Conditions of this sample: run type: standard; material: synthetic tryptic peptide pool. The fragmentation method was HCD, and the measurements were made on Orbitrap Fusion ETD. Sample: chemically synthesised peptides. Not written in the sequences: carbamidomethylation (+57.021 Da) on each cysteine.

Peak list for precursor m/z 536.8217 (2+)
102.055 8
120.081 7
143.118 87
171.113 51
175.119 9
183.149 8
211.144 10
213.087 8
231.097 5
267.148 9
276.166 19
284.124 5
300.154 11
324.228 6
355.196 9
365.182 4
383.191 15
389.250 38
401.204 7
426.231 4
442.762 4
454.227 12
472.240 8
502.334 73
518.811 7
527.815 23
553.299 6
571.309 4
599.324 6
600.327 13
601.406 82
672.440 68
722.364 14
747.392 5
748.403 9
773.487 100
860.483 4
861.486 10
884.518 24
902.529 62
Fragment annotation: 175.119 = y1 +R, 276.166 = y2 +T, 389.250 = y3 +L, 502.334 = y4 +L, 601.406 = y5 +V, 672.440 = y6 +A, 773.487 = y7 +T, 902.529 = y8 +E, 171.113 = b2 +GL, 300.154 = b3 +E, 401.204 = b4 +T, 472.240 = b5 +A, 571.309 = b6 +V, 884.518 = y8-H2O, 442.762 = y8-H2O++, 383.191 = b4-H2O, 454.227 = b5-H2O, 553.299 = b6-H2O, 143.118 = a2, 527.815 = precursor-H2O++, 213.087 = internal-ET-H2O, 231.097 = internal-ET, 102.055 = imm. E
Sequence: GLETAVLLTR
How sure: 99%
Lower-ranked matches: -
Modified residues: none
Formula: C47H85N13O15
Bonds covered: 8 of 9
Residues whose order the peaks leave open: G1-L2